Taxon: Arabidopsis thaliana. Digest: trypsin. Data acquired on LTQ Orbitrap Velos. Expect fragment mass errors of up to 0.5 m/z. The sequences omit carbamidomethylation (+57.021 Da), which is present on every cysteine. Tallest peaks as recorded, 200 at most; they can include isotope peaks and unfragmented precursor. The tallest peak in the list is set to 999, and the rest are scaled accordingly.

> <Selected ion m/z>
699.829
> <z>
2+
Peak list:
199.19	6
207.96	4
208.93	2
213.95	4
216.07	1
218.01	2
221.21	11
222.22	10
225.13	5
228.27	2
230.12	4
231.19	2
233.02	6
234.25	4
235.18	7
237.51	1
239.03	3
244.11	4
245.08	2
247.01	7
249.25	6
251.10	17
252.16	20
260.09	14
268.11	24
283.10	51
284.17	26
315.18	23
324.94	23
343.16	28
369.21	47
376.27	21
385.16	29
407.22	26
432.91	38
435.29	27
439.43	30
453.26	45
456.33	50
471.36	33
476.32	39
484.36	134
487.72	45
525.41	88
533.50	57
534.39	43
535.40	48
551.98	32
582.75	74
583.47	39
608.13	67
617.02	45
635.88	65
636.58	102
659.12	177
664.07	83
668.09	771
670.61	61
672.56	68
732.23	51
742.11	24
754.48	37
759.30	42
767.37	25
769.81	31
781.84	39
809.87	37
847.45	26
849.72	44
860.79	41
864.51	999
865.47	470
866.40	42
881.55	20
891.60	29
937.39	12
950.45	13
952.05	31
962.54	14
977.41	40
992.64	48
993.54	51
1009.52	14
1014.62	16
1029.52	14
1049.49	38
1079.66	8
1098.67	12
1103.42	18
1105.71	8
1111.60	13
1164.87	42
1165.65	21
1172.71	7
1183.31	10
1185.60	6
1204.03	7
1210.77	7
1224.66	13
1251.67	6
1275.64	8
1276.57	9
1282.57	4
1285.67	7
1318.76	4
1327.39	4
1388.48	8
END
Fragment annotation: 435.29 is y3 | 636.58 is y6 | 767.37 is y7 | 864.51 is y8 | 432.91 is y8 2+ | 992.64 is y9 | 525.41 is y10 2+ | 407.22 is b4 | 535.40 is b5 | 847.45 is y8-NH3 | 865.47 is y8 isotope
Putative peptide: SM[Oxidation]N[Deamidated]GKPMGGSFLR
ID confidence: 98%
Modifications: oxidation on M2 and deamidation on N3; Formula: C58H95N17O19S2; Calculated mass: 1397.6432 Da; Explained intensity: 37%; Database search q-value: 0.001; Neutral mass: 1397.643 Da; Order taken from the database: S1-N3, G8-S10, F11-R13